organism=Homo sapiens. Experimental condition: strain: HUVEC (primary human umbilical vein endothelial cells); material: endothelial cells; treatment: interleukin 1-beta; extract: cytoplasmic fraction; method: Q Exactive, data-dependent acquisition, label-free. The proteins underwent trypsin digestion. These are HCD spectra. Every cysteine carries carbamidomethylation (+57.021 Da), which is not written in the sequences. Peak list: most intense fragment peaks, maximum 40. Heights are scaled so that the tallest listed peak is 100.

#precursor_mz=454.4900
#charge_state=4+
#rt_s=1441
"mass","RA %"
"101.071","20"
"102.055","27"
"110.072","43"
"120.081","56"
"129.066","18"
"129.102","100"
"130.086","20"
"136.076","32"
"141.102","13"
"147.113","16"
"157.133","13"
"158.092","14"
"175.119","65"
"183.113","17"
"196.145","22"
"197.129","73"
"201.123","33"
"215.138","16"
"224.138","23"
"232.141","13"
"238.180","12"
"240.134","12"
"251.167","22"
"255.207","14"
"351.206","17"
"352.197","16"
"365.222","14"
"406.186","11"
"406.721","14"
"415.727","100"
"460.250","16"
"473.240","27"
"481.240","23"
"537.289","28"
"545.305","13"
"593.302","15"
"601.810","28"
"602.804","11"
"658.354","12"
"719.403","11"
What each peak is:
- 175.119: y1 +R
- 545.305: y4 +EQL
- 351.206: y5++ +R
- 415.727: y6++ +E
- 473.240: y7++ +D
- 537.289: y8++ +K
- 601.810: y9++ +E
- 658.354: y10++ +L
- 158.092: y1-NH3
- 406.721: y6-H2O++
- 593.302: y9-NH3++
- 224.138: b2-H2O
- 352.197: b3-H2O
- 481.240: b4-H2O
- 101.071: a1
- 102.055: immonium E
Top hit: QLQELEKDEREQLR with an M+1 precursor
Estimated confidence: 0.90
Other contenders: -
Matched intensity: 42%; Cleavages seen: 8 of 13; Species: Homo sapiens